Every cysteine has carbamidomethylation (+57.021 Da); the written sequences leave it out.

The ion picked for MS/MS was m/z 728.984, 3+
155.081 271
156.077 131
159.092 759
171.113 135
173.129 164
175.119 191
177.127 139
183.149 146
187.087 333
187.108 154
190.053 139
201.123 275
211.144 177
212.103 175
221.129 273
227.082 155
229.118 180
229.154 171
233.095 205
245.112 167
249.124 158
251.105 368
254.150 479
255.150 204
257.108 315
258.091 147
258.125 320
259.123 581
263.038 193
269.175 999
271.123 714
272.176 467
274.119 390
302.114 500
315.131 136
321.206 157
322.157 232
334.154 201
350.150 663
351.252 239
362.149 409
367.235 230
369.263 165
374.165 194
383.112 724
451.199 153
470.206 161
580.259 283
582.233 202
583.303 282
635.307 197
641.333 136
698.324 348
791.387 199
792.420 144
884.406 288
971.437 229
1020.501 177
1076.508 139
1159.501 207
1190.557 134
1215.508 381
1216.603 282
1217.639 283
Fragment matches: 175.119 is y1 +R; 583.303 is y4 +NFF; 698.324 is y5 +D; 884.406 is y6 +W; 971.437 is y7 +S; 1215.508 is y9 +DE; 258.125 is b2 +AW; 159.092 is immonium W
Top candidate: AWEADPNSVDESWDNFFR, 90%
Formula: C98H129N25O33; Calculated mass: 2183.9185 Da; Bond coverage: 7 of 17; Precursor neutral mass: 2183.930 Da; Residues whose order the peaks leave open: A1-W2, E3-V9, D10-E11, N15-F17

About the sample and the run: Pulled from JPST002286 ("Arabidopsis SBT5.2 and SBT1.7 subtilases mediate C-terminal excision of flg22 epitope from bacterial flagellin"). The study sought Arabidopsis apoplastic proteases that cleave bacterial flagellin at the C-terminus of the flg22 epitope. Proteins secreted into submerged culture medium were separated by native two-dimensional electrophoresis, active gel pieces were found with a fluorescence-quenching substrate and identified by in-gel digestion proteomics. Flagellin digests made with medium from wild-type and subtilase mutant plants were compared, and the leaf apoplast proteome was compared with the submerged culture medium proteome. Sample conditions: organism: Arabidopsis thaliana; strain: Columbia; material: leaf apoplastic fluid; genotype: wild type; extract: Lys-C/trypsin digest. Digest: trypsin. MS/MS on Q Exactive, fragmentation by HCD.